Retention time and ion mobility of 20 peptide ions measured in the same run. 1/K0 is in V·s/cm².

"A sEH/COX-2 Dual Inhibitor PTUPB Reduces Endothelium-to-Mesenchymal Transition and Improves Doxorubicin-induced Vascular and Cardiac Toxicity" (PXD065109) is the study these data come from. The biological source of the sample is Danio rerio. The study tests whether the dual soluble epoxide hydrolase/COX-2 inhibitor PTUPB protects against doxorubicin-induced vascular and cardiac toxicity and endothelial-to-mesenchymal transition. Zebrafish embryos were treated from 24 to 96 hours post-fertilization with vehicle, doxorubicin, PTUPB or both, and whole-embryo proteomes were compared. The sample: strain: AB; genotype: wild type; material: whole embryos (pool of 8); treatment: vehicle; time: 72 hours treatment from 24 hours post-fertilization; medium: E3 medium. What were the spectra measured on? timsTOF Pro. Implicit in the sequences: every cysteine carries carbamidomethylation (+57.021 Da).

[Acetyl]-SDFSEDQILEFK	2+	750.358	57.5	1.000
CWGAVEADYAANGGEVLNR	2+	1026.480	63.8	1.119
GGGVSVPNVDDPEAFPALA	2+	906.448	59.0	1.068
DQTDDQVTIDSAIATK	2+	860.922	51.7	1.029
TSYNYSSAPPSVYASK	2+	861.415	51.9	1.074
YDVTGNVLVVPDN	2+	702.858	50.8	0.943
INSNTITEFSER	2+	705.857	57.9	0.948
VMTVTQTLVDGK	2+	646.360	63.9	0.925
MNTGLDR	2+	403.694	20.9	0.722
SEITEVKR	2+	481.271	19.5	0.794
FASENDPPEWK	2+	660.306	55.7	0.884
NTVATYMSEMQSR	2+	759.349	61.2	0.980
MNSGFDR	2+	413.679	20.6	0.724
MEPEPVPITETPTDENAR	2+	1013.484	55.5	1.138
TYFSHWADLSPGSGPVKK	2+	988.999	67.6	1.139
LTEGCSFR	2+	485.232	52.4	0.793
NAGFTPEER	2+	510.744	51.9	0.811
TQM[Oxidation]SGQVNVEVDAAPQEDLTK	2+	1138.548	51.5	1.206
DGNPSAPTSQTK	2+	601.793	17.5	0.846
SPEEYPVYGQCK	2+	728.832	51.8	0.944